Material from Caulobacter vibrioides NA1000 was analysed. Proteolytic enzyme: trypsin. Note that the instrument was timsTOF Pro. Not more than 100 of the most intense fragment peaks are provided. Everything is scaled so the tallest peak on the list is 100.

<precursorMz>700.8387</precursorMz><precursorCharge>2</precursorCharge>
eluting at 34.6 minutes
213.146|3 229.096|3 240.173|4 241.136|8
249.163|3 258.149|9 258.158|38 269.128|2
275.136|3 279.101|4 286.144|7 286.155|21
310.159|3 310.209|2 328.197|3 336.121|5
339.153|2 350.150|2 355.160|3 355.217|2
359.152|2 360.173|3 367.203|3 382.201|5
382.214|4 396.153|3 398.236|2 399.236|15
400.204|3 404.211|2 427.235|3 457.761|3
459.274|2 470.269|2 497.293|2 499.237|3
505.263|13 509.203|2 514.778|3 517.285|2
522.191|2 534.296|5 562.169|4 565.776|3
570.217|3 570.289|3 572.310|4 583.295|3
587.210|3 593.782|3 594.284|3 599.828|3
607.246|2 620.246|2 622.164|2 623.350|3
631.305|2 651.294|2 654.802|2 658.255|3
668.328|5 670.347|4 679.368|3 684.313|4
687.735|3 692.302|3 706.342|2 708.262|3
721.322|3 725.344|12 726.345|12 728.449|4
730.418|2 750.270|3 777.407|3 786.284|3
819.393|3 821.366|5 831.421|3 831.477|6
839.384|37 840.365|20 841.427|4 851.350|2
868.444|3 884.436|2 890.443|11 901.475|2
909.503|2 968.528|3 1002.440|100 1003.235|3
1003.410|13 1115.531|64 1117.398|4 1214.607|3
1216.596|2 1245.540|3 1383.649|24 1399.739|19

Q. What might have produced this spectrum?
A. WVIYNGYAEASK [highly likely]

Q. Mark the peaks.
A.
m/z 1002.440: y9
m/z 1115.531: y10
m/z 258.158: a2
m/z 839.384: y8
m/z 286.155: b2
m/z 399.236: b3
m/z 505.263: y5
m/z 725.344: y7
m/z 821.366: y8-18
m/z 668.328: y6
m/z 1214.607: y11
m/z 359.152: int(AEAS)
m/z 651.294: y6-17

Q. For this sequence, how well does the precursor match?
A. The calculated m/z equals 700.8459; accordingly, the error equals -10.3 ppm.